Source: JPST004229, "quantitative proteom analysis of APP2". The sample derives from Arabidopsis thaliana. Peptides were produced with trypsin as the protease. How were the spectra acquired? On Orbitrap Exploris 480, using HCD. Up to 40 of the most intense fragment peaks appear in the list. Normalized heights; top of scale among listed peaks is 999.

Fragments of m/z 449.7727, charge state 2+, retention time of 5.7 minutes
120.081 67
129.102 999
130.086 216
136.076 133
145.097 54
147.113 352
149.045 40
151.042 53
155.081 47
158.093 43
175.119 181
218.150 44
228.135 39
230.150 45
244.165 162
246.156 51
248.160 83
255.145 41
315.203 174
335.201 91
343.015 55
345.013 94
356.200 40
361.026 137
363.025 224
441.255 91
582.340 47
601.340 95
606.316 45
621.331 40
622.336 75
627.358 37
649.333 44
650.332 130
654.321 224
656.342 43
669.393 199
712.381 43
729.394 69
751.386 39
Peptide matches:
  KTPASVPAK: 99%
Precursor mass error: +2.8 ppm; Share of listed intensity explained: 47%; Cleavages seen: 4 of 8; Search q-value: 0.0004; Taxon: Arabidopsis thaliana; Precursor neutral mass: 897.531 Da
Explained peaks: 129.102 y1-H2O, 130.086 y1-NH3, 147.113 y1, 218.150 y2, 230.150 b2, 315.203 y3, 335.201 y7^2, 441.255 parent-NH3^2, 669.393 y7